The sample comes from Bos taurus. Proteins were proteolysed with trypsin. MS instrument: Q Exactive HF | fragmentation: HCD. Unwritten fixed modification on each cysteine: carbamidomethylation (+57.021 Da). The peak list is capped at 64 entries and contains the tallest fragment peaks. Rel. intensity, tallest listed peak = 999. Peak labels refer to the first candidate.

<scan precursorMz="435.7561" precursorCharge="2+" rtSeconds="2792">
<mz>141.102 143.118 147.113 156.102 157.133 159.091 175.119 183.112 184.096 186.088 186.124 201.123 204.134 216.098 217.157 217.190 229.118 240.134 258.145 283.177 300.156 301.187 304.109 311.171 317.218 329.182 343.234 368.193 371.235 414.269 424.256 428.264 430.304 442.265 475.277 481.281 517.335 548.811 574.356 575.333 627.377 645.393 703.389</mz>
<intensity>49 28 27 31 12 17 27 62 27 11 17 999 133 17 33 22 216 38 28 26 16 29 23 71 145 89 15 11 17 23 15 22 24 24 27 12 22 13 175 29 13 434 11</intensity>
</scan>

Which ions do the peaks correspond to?
y1	147.113
y2	204.134
y3	317.218
y4	414.269
b4	329.182
y2-H2O	186.124
b4-H2O	311.171
b5-H2O	368.193
a4	301.187

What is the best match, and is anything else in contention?
AAVSGAPIGK
Probability: 0.99

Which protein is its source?
Prolyl 3-hydroxylase OGFOD1 (OGFOD1, A0ABI0NUN5), residues 2 to 11.

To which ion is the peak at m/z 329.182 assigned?
Ion b4 is the peak at m/z 329.182: the first 4 residues (AAVS), charge 1+.